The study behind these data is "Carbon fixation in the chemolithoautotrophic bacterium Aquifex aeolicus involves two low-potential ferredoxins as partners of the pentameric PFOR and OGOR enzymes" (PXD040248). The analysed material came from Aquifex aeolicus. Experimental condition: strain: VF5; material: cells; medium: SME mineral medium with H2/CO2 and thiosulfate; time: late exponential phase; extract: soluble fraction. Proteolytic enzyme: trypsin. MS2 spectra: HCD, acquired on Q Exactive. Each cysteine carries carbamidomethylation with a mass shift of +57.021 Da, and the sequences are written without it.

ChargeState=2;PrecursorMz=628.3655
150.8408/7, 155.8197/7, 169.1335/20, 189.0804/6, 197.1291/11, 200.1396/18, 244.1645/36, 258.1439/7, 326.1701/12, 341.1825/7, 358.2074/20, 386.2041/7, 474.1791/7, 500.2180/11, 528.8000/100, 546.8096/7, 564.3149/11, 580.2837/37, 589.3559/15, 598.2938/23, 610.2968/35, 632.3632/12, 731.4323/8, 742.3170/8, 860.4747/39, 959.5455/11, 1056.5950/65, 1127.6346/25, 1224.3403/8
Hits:
1. KAPVEVVEKEK | 99%
PTMs: none
Molecular formula: C56H98N14O18
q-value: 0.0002
Protein match: Valine--tRNA ligase (valS, O67411)
Protein positions: 1133-1143
Species: Aquifex aeolicus
Peak annotations:
150.8408/7 <?>, 155.8197/7 <?>, 169.1335/20 <internal PV-CO>, 189.0804/6 <?>, 197.1291/11 <internal PV>, 200.1396/18 <b_2>, 244.1645/36 <?>, 258.1439/7 <y_2-H2O>, 326.1701/12 <internal PVE>, 341.1825/7 <?>, 358.2074/20 <?>, 386.2041/7 <?>, 474.1791/7 <?>, 500.2180/11 <?>, 528.8000/100 <y_9 2+>, 546.8096/7 <?>, 564.3149/11 <y_10 2+>, 580.2837/37 <?>, 589.3559/15 <?>, 598.2938/23 <?>, 610.2968/35 <?>, 632.3632/12 <y_5>, 731.4323/8 <y_6>, 742.3170/8 <?>, 860.4747/39 <y_7>, 959.5455/11 <y_8>, 1056.5950/65 <y_9>, 1127.6346/25 <y_10>, 1224.3403/8 <?>